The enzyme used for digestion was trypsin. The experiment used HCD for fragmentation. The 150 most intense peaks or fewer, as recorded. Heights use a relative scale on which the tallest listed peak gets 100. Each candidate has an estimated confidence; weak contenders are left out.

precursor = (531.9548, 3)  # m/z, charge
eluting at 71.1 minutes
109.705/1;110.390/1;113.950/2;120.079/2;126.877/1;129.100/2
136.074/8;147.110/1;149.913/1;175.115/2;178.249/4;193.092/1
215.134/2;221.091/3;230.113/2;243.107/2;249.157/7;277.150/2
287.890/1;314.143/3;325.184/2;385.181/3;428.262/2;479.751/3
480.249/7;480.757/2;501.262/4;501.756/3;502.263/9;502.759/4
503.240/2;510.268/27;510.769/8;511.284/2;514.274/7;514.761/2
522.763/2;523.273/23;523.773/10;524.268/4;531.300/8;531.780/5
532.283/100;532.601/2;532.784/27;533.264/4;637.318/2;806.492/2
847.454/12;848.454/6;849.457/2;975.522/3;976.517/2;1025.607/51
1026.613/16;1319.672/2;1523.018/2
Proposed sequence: LYGATIQPLNPHNR
Estimated confidence: very likely, 90%
Calculated monoisotopic mass: 1592.8423 Da | Precursor mass error: +0.2 ppm | Matched intensity: 17%
Fragment assignments:
imm. Y: 136.074
int(GAT): 230.113
a2: 249.157
b2: 277.150
y8-NH3++: 479.751
y4: 523.273
y5: 637.318
y7: 847.454
y7 isotope: 848.454
y7 2nd isotope: 849.457
y8: 975.522
y8 isotope: 976.517